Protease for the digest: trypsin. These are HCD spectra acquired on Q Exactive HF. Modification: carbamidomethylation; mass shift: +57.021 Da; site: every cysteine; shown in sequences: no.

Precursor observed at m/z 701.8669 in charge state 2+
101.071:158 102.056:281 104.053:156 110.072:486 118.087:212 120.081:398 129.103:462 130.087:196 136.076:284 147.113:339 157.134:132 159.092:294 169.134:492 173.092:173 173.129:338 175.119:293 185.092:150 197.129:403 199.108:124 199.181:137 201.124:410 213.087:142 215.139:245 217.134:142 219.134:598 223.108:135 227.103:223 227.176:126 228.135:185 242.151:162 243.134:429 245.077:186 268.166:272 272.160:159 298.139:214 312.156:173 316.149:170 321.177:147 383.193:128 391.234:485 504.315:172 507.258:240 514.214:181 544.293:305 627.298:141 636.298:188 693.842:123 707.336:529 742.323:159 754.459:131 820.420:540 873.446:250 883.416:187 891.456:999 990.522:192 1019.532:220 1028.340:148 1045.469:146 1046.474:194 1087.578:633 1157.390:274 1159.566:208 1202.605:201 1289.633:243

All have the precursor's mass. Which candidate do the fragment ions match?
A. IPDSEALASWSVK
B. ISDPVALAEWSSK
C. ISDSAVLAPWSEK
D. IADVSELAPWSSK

Answer: B
Matching b and y ions: 3 for A, 14 for B, 7 for C and 4 for D.

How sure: confident, 99%
Fragment annotation: 102.06 (Imm-E), 129.10 (y(1)-H2O), 130.09 (y(1)-NH3), 147.11 (y(1)), 159.09 (Imm-W), 173.13 (a(2)), 201.12 (b(2)), 268.17 (int. PVA), 298.14 (b(3)-H2O), 312.16 (int. DPV), 316.15 (b(3)), 321.18 (y(3)), 383.19 (int. DPVA), 507.26 (y(4)), 544.29 (y(10)(2+)), 636.30 (y(5)), 707.34 (y(6)), 820.42 (y(7)), 873.45 (y(8)-H2O), 891.46 (y(8)), 990.52 (y(9)), 1087.58 (y(10)), 1202.61 (y(11)), 1289.63 (y(12))